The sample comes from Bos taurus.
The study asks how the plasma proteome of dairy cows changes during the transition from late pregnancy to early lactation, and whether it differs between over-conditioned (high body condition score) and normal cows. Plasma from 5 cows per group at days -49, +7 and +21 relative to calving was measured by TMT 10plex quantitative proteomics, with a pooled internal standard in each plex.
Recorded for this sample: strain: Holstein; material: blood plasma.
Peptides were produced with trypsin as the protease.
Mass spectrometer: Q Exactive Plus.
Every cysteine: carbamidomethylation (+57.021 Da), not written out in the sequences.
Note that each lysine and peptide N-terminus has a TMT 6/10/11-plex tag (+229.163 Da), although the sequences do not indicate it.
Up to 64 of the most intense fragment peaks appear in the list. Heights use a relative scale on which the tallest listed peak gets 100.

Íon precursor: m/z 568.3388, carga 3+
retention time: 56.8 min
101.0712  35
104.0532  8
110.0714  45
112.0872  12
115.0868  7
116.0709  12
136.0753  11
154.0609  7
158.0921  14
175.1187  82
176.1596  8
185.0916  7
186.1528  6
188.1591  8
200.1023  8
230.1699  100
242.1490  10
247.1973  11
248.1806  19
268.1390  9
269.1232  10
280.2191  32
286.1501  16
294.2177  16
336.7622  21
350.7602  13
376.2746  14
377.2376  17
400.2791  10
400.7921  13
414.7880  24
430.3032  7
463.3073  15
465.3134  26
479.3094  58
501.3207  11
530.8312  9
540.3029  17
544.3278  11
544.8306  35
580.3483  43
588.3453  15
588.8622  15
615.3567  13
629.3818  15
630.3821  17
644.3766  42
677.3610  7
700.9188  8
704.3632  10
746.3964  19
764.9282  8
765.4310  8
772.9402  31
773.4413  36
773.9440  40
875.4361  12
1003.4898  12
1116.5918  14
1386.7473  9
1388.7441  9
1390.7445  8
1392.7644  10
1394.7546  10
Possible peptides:
* KLQEMAQIQR	99%
Elemental formula: C68[13C]8H133N19[15N]2O20S | Calculated monoisotopic mass: 1701.9966 Da | Precursor mass error: -1.2 ppm | Bonds covered: 9 of 9 | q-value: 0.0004 | Source protein: Pregnancy zone protein (LOC506828, F1MJK3) | Location: 1413-1422 | Organism: Bos taurus | Residues whose order the peaks leave open: none
Explained peaks:
  230.1699 whole tag
  175.1187 y1
  479.3094 b4^2
  580.3483 b6^2
  644.3766 b7^2
  544.8306 b5^2
  101.0712 imm Q
  414.7880 b3^2
  746.3964 y6
  294.2177 b1^2
  286.1501 y2-17
  1116.5918 y9
  158.0921 y1-17
  350.7602 b2^2
  615.3567 y5
  1003.4898 y8
  875.4361 y7
  112.0872 imm R-17
  700.9188 b8^2
  104.0532 imm M